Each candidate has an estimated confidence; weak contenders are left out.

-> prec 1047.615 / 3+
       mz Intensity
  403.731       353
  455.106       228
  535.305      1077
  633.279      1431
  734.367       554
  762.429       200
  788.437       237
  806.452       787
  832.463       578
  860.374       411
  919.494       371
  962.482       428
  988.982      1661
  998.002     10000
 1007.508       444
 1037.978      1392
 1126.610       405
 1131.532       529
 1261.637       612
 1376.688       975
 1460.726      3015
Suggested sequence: KKMFVTATLVVIYFTVFIQGITVGPLVR
Confidence: 0.60
Neutral mass: 3139.823 Da
Fragment ions: 403.731 -> b7^2; 535.305 -> b4; 788.437 -> b7-18; 806.452 -> b7

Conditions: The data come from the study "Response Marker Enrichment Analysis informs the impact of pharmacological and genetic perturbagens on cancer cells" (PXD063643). This one is from Homo sapiens. Conditions of this sample: strain: P31/FUJ; material: acute myeloid leukaemia cell line cells; health: acute myeloid leukaemia; treatment: cytarabine; dose: 2 µM; time: 24 h; extract: phosphopeptide enrichment (TiO2). The sample was digested using trypsin. The instrument was Q Exactive.